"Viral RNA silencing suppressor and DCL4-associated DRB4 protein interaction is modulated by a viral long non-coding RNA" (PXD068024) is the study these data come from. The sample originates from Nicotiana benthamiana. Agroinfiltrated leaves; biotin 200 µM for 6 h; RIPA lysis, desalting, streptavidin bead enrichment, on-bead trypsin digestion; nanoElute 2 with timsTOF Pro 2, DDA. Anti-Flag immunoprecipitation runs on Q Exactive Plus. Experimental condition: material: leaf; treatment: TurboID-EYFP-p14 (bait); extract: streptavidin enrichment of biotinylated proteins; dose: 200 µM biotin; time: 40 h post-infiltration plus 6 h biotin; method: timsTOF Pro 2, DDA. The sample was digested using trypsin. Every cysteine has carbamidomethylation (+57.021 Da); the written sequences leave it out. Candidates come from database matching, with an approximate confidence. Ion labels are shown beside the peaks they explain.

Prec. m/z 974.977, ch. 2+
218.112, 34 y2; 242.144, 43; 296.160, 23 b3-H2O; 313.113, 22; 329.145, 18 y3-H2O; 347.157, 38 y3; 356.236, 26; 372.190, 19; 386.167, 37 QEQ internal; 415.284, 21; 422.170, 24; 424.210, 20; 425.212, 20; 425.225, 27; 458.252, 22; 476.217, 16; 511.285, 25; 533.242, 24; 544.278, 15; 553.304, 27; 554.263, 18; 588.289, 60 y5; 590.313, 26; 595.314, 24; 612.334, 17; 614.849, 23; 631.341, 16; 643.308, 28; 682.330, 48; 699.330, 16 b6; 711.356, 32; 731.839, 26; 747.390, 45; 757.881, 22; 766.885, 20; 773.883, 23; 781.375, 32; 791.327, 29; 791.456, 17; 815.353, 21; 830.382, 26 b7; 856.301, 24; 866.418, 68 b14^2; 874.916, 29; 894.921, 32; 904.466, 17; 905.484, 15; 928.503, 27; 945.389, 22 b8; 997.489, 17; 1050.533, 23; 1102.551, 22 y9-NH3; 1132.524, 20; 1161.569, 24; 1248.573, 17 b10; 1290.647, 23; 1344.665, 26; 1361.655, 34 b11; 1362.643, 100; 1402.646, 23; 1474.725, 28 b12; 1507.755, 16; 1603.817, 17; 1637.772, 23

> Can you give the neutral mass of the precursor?
1947.939 Da, where the mass equals 2 times (m/z − 1.00728).

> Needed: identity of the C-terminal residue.
Alanine, A.

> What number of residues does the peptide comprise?
16 residues.

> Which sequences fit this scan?
EAIQEQMDRFILQEQA (confident)

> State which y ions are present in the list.
y2, y3 and y5.

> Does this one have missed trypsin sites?
1 skipped, after R9.

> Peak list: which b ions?
b6, b7, b8, b10, b11, b12 and b14.